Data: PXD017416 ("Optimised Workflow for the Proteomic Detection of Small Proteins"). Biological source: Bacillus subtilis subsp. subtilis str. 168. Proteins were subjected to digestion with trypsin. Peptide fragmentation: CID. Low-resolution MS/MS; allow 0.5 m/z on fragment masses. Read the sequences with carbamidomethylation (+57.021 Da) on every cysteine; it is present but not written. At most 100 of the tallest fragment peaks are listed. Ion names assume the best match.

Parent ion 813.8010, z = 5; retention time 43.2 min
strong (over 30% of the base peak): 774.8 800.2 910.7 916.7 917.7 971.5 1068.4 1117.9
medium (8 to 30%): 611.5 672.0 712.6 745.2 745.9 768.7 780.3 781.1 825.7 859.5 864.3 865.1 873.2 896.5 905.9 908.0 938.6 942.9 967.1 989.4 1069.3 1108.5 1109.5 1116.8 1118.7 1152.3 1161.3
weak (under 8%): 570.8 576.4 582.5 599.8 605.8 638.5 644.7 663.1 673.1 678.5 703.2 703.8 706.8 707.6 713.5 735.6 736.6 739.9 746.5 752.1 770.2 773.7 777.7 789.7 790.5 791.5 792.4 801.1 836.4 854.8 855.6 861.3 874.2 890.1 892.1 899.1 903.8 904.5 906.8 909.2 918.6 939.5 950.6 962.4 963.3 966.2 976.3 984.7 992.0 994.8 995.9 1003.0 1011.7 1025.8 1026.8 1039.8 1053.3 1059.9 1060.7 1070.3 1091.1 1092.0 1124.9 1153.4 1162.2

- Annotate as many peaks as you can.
  678.5 [y6], 1108.5 [y12], 672.0 [y14^2], 873.2 [y18^2], 916.7 [y19^2], 611.5 [y19^3], 1116.8 [y23^2], 1117.9 [b20^2], 1161.3 [b21^2], 774.8 [b21^3], 1152.3 [b21-H2O^2], 712.6 [y22^3 or b19^3], 1068.4 [b19^2 or y22^2], 1109.5 [y12 M+1]

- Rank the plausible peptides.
  LANEGFYDGLTFHRVIPGFVSQGGCPHGTGTGGPGYTIK
Posterior probability: 99%

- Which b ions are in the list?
  b20 and b21.